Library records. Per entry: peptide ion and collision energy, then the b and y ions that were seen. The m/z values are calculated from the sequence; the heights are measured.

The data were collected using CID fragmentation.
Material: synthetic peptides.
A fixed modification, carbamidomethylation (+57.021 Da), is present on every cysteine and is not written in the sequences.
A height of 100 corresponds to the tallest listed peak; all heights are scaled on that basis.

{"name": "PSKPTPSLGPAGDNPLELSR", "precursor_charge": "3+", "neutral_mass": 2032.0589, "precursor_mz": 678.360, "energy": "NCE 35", "m_z": [262.151, 309.184, 313.187, 348.190, 357.711, 375.235, 404.732, 410.240, 414.732, 433.243, 472.246, 481.769, 500.757, 504.278, 511.287, 517.287, 536.275, 545.798, 584.801, 603.312, 608.340, 613.312, 617.362, 660.333, 669.854, 695.372, 708.859, 713.370, 714.414, 761.897, 765.402, 808.456, 812.420, 828.457, 829.923, 860.947, 865.478, 886.465, 924.994, 943.484, 962.531, 968.510, 1000.506, 1033.568, 1071.543, 1090.589, 1168.596, 1205.616, 1225.617, 1319.659], "intensity": [8, 1, 15, 1, 19, 18, 5, 4, 7, 6, 3, 4, 3, 27, 18, 11, 8, 5, 72, 46, 3, 66, 17, 44, 11, 10, 2, 2, 100, 33, 5, 38, 5, 40, 24, 34, 50, 8, 8, 23, 1, 9, 53, 7, 8, 3, 16, 4, 8, 7], "ann": ["y_2+", "y_5++", "b_3+", "b_7++", "y_6++", "y_3+", "b_8++", "b_4+", "y_7++", "b_9++", "y_8++", "b_10++", "y_9++", "y_4+", "b_5+", "b_11++", "y_10++", "b_12++", "y_11++", "b_13++", "b_6+", "y_12++", "y_5+", "b_14++", "y_13++", "b_7+", "b_15++", "y_14++", "y_6+", "y_15++", "b_16++", "b_8+", "y_16++", "y_7+", "b_17++", "y_17++", "b_9+", "b_18++", "y_18++", "y_8+", "b_10+", "y_19++", "y_9+", "b_11+", "y_10+", "b_12+", "y_11+", "b_13+", "y_12+", "b_14+"]}

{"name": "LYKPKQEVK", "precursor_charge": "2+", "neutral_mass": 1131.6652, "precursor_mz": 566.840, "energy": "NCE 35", "m_z": [246.181, 277.155, 364.719, 405.250, 428.766, 493.787, 502.302, 503.282, 510.298, 630.397, 631.377, 728.430, 856.525, 887.499, 986.567], "intensity": [17, 7, 2, 2, 25, 4, 2, 12, 13, 2, 3, 100, 22, 33, 20], "ann": ["y_2+", "b_2+", "y_6++", "b_3+", "y_7++", "b_8++", "b_4+", "y_4+", "y_8++", "b_5+", "y_5+", "y_6+", "y_7+", "b_7+", "b_8+"]}

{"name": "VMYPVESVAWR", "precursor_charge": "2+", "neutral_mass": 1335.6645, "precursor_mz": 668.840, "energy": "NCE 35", "m_z": [231.116, 361.198, 394.180, 432.235, 472.253, 531.304, 553.785, 590.301, 618.336, 619.305, 719.343, 747.378, 846.447, 905.444, 943.500, 976.481, 1106.563, 1162.560], "intensity": [11, 4, 16, 5, 17, 2, 100, 2, 6, 4, 4, 6, 3, 2, 85, 3, 23, 2], "ann": ["b_2+", "y_2+", "b_3+", "y_3+", "y_8++", "y_4+", "y_9++", "b_5+", "y_5+", "y_10++", "b_6+", "y_6+", "y_7+", "b_8+", "y_8+", "b_9+", "y_9+", "b_10+"]}

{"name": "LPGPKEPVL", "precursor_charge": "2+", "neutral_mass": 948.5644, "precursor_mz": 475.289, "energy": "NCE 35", "m_z": [211.144, 231.170, 268.166, 328.223, 360.208, 365.218, 370.221, 409.742, 418.747, 457.266, 493.313, 622.356, 682.413, 719.409, 739.435, 818.477, 836.488], "intensity": [6, 3, 2, 5, 13, 2, 4, 100, 87, 8, 5, 7, 4, 7, 22, 63, 5], "ann": ["b_2+", "y_2+", "b_3+", "y_3+", "b_7++", "b_4+", "y_7++", "b_8++", "y_8++", "y_4+", "b_5+", "b_6+", "y_6+", "b_7+", "y_7+", "b_8+", "y_8+"]}

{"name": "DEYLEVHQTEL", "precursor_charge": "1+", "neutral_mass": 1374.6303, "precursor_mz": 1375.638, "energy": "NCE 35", "m_z": [408.140, 490.251, 521.224, 627.310, 650.267, 726.378, 749.335, 855.421, 886.394, 968.505, 1014.453, 1115.500, 1131.568, 1244.543, 1260.611], "intensity": [1, 2, 2, 47, 8, 14, 12, 7, 57, 6, 100, 48, 16, 80, 18], "ann": ["b_3+", "y_4+", "b_4+", "y_5+", "b_5+", "y_6+", "b_6+", "y_7+", "b_7+", "y_8+", "b_8+", "b_9+", "y_9+", "b_10+", "y_10+"]}

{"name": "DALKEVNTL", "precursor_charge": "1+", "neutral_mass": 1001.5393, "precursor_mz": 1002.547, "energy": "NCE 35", "m_z": [300.155, 428.250, 557.293, 575.304, 656.361, 703.398, 770.404, 816.483, 871.452, 887.520], "intensity": [6, 10, 55, 3, 100, 30, 45, 26, 62, 31], "ann": ["b_3+", "b_4+", "b_5+", "y_5+", "b_6+", "y_6+", "b_7+", "y_7+", "b_8+", "y_8+"]}

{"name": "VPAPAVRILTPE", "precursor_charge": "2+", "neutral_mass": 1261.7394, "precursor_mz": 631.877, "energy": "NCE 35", "m_z": [197.128, 245.113, 268.166, 346.161, 436.255, 459.245, 498.298, 509.824, 533.816, 535.324, 558.350, 572.329, 582.343, 691.425, 728.430, 804.509, 827.499, 898.536, 917.593, 995.588, 1018.641, 1066.625, 1163.678], "intensity": [3, 54, 12, 31, 3, 10, 28, 12, 36, 8, 7, 4, 55, 8, 10, 8, 6, 8, 45, 56, 100, 31, 1], "ann": ["b_2+", "y_2+", "b_3+", "y_3+", "b_5+", "y_4+", "y_9++", "b_10++", "y_10++", "b_6+", "b_11++", "y_5+", "y_11++", "b_7+", "y_6+", "b_8+", "y_7+", "y_8+", "b_9+", "y_9+", "b_10+", "y_10+", "y_11+"]}

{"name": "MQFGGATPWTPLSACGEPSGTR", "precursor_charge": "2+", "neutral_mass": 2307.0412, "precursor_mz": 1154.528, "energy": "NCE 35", "m_z": [333.188, 407.175, 464.196, 517.273, 592.255, 616.290, 646.315, 693.302, 703.337, 790.355, 808.380, 858.904, 863.368, 894.423, 922.933, 934.405, 951.444, 976.435, 1021.437, 1024.978, 1077.482, 1089.008, 1134.521, 1231.574, 1287.619, 1332.621, 1374.651, 1445.688, 1518.701, 1605.719, 1615.753, 1716.801, 1787.838, 1791.783, 1975.868], "intensity": [1, 2, 1, 26, 4, 1, 2, 14, 8, 2, 7, 4, 16, 2, 3, 11, 9, 9, 17, 16, 21, 2, 5, 80, 6, 32, 2, 5, 6, 3, 100, 15, 1, 11, 3], "ann": ["y_3+", "b_3+", "b_4+", "y_5+", "b_6+", "y_12++", "y_6+", "b_7+", "y_7+", "b_8+", "y_15++", "y_16++", "y_8+", "y_17++", "y_18++", "y_9+", "y_19++", "b_9+", "y_10+", "y_20++", "b_10+", "y_21++", "y_11+", "y_12+", "b_12+", "y_13+", "b_13+", "b_14+", "y_14+", "b_15+", "y_15+", "y_16+", "y_17+", "b_17+", "b_19+"]}

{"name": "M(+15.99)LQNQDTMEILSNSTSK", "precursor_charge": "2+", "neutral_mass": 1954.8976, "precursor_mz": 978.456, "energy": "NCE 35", "m_z": [335.193, 389.185, 422.225, 425.237, 489.759, 503.228, 536.267, 555.279, 605.803, 623.299, 631.287, 663.316, 727.346, 736.384, 746.314, 784.367, 847.361, 848.396, 849.468, 904.938, 1107.445, 1109.551, 1210.598, 1220.529, 1325.625, 1333.613, 1420.645, 1453.684, 1534.688, 1567.727, 1621.720, 1695.785, 1722.767, 1809.799], "intensity": [4, 14, 11, 2, 2, 8, 20, 8, 6, 85, 19, 1, 3, 100, 14, 3, 12, 27, 54, 4, 22, 24, 32, 41, 52, 44, 9, 19, 5, 44, 4, 7, 3, 3], "ann": ["y_3+", "b_3+", "y_4+", "y_8++", "y_9++", "b_4+", "y_5+", "y_10++", "y_11++", "y_6+", "b_5+", "y_12++", "y_13++", "y_7+", "b_6+", "y_14++", "b_7+", "y_15++", "y_8+", "y_16++", "b_9+", "y_10+", "y_11+", "b_10+", "y_12+", "b_11+", "b_12+", "y_13+", "b_13+", "y_14+", "b_14+", "y_15+", "b_15+", "b_16+"]}